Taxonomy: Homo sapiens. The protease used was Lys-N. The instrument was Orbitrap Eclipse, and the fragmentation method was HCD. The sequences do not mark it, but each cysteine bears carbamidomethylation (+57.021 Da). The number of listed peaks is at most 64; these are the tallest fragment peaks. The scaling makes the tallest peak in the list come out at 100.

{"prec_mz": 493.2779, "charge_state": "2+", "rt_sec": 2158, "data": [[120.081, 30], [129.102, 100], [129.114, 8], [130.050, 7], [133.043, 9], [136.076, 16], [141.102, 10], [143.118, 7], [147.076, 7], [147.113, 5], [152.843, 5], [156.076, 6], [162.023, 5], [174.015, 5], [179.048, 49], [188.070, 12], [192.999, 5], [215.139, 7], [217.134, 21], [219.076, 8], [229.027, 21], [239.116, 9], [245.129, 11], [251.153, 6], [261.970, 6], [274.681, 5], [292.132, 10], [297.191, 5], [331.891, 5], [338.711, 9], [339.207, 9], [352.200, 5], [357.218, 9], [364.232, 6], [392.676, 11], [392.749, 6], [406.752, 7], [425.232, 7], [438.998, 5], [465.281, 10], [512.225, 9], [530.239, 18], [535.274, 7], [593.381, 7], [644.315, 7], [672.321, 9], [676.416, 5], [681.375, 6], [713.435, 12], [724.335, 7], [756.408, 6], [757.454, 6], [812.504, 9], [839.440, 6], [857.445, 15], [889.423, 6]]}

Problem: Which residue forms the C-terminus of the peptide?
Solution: Cysteine, C.

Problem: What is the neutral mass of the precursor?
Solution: Evaluating 2 × (m/z − 1.00728) gives 984.541 Da.

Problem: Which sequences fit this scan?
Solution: KTLLHTLC
Certainty: confident

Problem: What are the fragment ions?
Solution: 133.043 = imm(C(cam)), 179.048 = y1, 292.132 = y2, 297.191 = b5^2, 338.711 = b6-H2O^2, 339.207 = b6-NH3^2, 352.200 = internal LHT, 364.232 = internal LLH, 465.281 = internal TLLH, 512.225 = y4-H2O, 530.239 = y4, 593.381 = b5, 676.416 = b6-H2O, 756.408 = y6, 839.440 = y7-H2O, 857.445 = y7